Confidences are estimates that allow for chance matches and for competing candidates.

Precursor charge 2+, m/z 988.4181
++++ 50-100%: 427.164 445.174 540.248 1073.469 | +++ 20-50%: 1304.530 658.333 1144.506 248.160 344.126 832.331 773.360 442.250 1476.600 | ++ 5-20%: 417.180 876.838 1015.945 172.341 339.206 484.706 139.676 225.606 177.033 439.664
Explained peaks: 248.160 y2, 344.126 b3, 417.180 a4, 427.164 b4-H2O, 445.174 b4, 540.248 b5-H2O, 658.333 y5, 773.360 y6, 832.331 b7, 1073.469 y9, 1144.506 y10, 1304.530 y11
Leading candidate: C(+39.99)SLTLNC(+57.02)AGNEDHC(+57.02)ITK (70%)

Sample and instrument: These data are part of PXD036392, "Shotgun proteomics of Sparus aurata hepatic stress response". Species: Sparus aurata. Conditions of this sample: material: liver; trial: net handling; time: 45 days. Proteolytic enzyme: trypsin. The data come from Q Exactive.